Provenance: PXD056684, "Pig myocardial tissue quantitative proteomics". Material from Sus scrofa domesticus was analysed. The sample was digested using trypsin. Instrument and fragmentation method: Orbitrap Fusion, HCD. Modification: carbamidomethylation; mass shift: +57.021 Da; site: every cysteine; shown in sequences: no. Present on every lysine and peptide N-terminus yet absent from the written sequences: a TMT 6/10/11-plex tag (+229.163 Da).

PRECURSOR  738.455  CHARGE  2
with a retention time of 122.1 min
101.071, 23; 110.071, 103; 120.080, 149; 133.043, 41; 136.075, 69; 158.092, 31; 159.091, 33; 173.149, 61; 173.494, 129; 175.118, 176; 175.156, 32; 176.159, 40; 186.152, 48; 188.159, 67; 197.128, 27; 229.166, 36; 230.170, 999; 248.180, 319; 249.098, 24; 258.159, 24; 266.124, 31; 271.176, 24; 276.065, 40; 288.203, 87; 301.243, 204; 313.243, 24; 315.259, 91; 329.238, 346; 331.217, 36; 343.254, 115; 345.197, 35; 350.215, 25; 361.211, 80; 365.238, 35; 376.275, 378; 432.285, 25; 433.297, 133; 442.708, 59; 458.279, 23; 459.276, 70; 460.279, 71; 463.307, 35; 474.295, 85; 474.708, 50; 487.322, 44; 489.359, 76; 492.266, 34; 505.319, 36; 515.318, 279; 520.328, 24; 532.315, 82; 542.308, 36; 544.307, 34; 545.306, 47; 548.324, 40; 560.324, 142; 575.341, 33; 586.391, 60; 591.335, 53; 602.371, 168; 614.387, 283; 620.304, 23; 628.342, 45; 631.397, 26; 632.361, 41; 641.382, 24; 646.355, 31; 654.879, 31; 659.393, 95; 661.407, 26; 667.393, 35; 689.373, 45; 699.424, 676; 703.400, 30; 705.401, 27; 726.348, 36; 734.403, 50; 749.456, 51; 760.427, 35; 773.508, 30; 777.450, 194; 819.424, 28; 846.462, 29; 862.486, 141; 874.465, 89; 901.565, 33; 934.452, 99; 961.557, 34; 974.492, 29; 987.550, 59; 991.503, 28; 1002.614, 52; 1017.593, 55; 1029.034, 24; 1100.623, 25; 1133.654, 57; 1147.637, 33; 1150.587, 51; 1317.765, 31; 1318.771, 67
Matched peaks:
- 376.275: y1
- 489.359: y2
- 773.508: y5
- 901.565: y7
- 1002.614: y8
- 1133.654: y9
- 343.254: b1
- 474.295: b2
- 575.341: b3
- 632.361: b4
- 703.400: b5
- 760.427: b6
- 874.465: b7
- 987.550: b8
- 1100.623: b9
- 315.259: a1
- 230.170: cleaved tag
Best hit: LMTGAGNILK - 90%
Mods: only the fixed ones
Calculated monoisotopic mass: 1474.8947 Da
Share of listed intensity explained: 26%
Bonds covered: 9 of 9
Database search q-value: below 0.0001
Protein's organism: Sus scrofa
Another precursor seems to contribute: VWVYPPEK (2+, m/z 738.44): y2 505.319, b2 515.318, y3 602.371, b3 614.387, y4 699.424, b4 777.450, y5 862.486, y6 961.557, y7 1147.637